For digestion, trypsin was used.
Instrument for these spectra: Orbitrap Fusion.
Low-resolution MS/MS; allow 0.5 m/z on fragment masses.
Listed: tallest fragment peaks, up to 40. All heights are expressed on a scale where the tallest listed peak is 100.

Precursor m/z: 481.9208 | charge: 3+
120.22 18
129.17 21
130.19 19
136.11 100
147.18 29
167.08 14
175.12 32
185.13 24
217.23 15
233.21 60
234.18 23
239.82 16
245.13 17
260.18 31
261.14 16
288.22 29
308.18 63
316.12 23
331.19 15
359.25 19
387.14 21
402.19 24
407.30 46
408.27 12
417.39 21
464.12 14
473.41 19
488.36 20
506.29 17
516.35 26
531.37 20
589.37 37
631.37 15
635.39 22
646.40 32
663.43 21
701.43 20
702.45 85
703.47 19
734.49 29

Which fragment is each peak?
[(147.18, "y(1) +K"), (260.18, "y(2) +L"), (331.19, "y(3) +A"), (402.19, "y(4) +A"), (531.37, "y(5) +E"), (646.40, "y(6) +D"), (308.18, "b(3) +GIH"), (407.30, "b(4) +V"), (506.29, "b(5) +V"), (635.39, "b(6) +E"), (129.17, "y(1)-H2O"), (488.36, "b(5)-H2O"), (136.11, "imm. Y"), (408.27, "b(4) 13C")]

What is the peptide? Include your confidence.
{"GIHVVEYDEAALK": "99%"}

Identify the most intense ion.
The ion observed at m/z 136.11 is imm. Y. It represents the immonium ion of tyrosine.

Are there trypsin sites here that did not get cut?
Missed sites: 0.

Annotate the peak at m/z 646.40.
The identity of the m/z 646.40 peak is y(6): the last 6 residues (DEAALK), charge 1+.